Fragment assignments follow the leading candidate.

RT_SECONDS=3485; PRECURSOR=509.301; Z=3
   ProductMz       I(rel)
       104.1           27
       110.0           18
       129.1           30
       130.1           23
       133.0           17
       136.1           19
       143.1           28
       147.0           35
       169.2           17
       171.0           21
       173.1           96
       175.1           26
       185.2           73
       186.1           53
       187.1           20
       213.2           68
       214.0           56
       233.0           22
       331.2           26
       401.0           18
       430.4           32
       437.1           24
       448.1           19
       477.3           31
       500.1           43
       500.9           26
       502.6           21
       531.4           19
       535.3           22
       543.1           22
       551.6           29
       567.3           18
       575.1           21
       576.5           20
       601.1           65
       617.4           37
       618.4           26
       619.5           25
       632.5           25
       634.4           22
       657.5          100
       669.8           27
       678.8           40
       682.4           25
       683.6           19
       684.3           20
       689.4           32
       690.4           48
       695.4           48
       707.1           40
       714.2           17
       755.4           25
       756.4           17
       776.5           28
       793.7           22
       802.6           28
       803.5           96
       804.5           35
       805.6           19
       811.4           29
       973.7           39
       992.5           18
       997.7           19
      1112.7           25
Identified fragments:
  147.0 y1
  175.1 y3++
  477.3 y5
  973.7 y10
  551.6 y11++
  601.1 y12++
  657.5 y13++
  707.1 y14++
  213.2 b2
  992.5 b9
  690.4 b14++
  129.1 y1-H2O
  331.2 y3-H2O
  185.2 a2
  104.1 imm. M
Shortlist:
1. IVLVQSVRPGGAAMK, 99%
Calculated mass: 1524.8810 Da
Share of listed intensity explained: 32%
Bonds covered: 9 of 14
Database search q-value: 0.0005
Protein: Rho guanine nucleotide exchange factor 11 (ARHGEF11, O15085)
Species: Homo sapiens
Precursor neutral mass: 1524.881 Da

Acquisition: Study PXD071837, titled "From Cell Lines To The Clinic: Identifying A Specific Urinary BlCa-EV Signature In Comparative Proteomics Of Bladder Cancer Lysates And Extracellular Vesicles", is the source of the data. The origin of the sample is Homo sapiens. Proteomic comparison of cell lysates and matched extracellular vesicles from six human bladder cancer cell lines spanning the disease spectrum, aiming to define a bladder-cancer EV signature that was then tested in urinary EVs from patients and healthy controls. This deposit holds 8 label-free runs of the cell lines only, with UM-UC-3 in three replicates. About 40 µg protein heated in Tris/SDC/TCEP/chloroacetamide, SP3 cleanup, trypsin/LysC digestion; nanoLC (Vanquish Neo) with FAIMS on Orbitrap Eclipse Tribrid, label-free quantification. Protein digestion was performed with trypsin. Note that the data were acquired on Orbitrap Eclipse with HCD fragmentation. Fragment m/z values are accurate only to about 0.5.